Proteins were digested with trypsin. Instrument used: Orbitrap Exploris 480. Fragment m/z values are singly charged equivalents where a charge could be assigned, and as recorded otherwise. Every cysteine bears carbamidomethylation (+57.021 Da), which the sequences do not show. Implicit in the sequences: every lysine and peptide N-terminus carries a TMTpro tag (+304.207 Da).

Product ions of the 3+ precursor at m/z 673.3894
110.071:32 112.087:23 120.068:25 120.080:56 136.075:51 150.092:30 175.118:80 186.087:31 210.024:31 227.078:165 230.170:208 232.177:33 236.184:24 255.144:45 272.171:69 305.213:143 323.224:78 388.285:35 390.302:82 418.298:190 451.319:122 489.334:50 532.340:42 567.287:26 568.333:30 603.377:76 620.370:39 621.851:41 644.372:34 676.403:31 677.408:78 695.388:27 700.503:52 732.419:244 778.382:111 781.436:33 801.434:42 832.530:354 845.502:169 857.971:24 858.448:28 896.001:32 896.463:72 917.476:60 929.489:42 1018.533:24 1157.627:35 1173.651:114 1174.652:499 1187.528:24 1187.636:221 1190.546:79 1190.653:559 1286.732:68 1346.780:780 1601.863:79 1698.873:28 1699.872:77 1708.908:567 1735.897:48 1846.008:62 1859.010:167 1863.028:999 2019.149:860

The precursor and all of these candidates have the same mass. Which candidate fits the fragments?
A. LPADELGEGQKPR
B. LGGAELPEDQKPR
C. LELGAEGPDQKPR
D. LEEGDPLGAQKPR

Choice B, LGGAELPEDQKPR. How many b and y ions does each candidate match? 4 for A, 10 for B, 4 for C and 4 for D.

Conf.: very strong
Interpreted peaks:
* 175.118 = y1
* 272.171 = y2
* 832.530 = y4
* 1173.651 = y7
* 1286.732 = y8
* 418.298 = b1
* 532.340 = b3
* 603.377 = b4
* 732.419 = b5
* 845.502 = b6
* 255.144 = y2-17
* 390.302 = a1
* 112.087 = imm R-17
* 305.213 = whole tag